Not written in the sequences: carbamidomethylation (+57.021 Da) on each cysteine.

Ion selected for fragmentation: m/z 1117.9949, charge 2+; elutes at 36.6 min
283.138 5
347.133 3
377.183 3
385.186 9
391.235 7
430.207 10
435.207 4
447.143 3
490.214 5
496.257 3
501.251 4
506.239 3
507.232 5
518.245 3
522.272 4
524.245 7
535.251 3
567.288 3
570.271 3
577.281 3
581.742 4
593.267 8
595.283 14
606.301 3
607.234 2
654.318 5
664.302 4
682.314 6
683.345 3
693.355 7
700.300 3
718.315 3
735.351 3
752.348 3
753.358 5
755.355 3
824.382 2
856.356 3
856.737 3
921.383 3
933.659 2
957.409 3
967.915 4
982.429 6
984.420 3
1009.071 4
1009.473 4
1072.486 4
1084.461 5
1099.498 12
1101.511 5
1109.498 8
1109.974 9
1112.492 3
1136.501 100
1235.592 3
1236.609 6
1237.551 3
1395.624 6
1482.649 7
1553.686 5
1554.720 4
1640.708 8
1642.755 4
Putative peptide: AAASFFSASCVPCADQSSFPK [high, 90%]
Mods: only the fixed ones
Formula: C97H143N25O32S2
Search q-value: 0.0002
Precursor neutral mass: 2233.975 Da
Peak labels: y_3 = 391.235, y_6 = 693.355, y_10 = 1136.501, y_11 = 1235.592, y_12 = 1395.624, y_13 = 1482.649, y_14 = 1553.686, y_15 = 1640.708, y_17^2+ = 967.915, b_6 = 595.283, b_7 = 682.314, b_8 = 753.358, b_11 = 1099.498, b_4-H2O = 283.138, b_5-H2O = 430.207, b_6-H2O = 577.281, b_7-H2O = 664.302, b_8-H2O = 735.351, prec-NH3^2+ = 1109.498, int. AASF = 377.183

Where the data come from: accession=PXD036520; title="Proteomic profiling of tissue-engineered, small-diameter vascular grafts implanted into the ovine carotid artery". Taxonomy: Ovis aries. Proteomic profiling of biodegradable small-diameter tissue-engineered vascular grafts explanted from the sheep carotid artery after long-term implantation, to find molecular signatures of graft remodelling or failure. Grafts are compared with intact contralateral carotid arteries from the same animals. The digestion used trypsin. The mass spectrometer used for acquisition was timsTOF Pro.